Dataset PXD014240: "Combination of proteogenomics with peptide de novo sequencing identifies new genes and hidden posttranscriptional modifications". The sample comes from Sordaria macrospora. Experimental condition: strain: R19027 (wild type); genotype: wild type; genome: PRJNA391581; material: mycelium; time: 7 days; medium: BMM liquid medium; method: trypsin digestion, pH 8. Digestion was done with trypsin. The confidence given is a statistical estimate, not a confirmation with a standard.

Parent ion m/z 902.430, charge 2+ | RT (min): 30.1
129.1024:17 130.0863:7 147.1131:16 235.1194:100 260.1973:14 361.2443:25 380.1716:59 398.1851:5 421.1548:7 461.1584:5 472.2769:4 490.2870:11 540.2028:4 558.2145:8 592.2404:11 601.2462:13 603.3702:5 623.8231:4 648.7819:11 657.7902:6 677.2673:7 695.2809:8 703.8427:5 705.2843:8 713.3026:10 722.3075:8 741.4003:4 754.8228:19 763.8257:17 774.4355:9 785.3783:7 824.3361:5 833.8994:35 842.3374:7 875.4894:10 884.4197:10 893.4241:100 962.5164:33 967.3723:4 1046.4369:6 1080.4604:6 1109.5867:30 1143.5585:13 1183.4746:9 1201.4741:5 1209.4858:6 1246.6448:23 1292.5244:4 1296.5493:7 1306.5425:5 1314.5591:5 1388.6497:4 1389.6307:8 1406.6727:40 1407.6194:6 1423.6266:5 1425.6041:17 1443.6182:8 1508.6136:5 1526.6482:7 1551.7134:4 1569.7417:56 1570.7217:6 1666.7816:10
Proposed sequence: HPYC(+57.02)HFSTGNLETLK [99%]
Elemental formula: C80H118N22O24S; Bonds covered: 13 of 14; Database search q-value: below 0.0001; Protein: Uncharacterized protein (SMACR_12071, A0A8S8ZY69); Species: Sordaria macrospora; Order taken from the database: G9-N10
Peak identities: y1-H2O at 129.1024 | y1-NH3 at 130.0863 | y1 at 147.1131 | b2 at 235.1194 | y2 at 260.1973 | y3 at 361.2443 | b3-H2O at 380.1716 | b3 at 398.1851 | int(PYC(+57.02)) at 421.1548 | int(YC(+57.02)H) at 461.1584 | y4-H2O at 472.2769 | y4 at 490.2870 | b4-H2O at 540.2028 | b4 at 558.2145 | b10-H2O 2+ at 592.2404 | b10 2+ at 601.2462 | y5 at 603.3702 | y11 2+ at 623.8231 | b11-H2O 2+ at 648.7819 | b11 2+ at 657.7902 | b5-H2O at 677.2673 | b5 at 695.2809 | y12 2+ at 703.8427 | int(PYC(+57.02)HF) at 705.2843 | b12-H2O 2+ at 713.3026 | b12 2+ at 722.3075 | b13-H2O 2+ at 763.8257 | y7 at 774.4355 | y13 2+ at 785.3783 | b6-H2O at 824.3361 | y14 2+ at 833.8994 | b6 at 842.3374 | y8 at 875.4894 | parent-H2O 2+ at 893.4241 | y9 at 962.5164 | y10 at 1109.5867 | b10-H2O at 1183.4746 | b10 at 1201.4741 | y11 at 1246.6448 | b11-H2O at 1296.5493 | b11 at 1314.5591 | y12-H2O at 1388.6497 | y12-NH3 at 1389.6307 | y12 at 1406.6727 | b12-H2O at 1425.6041 | b12 at 1443.6182 | b13-H2O at 1526.6482 | y13-H2O at 1551.7134 | y13 at 1569.7417 | y14 at 1666.7816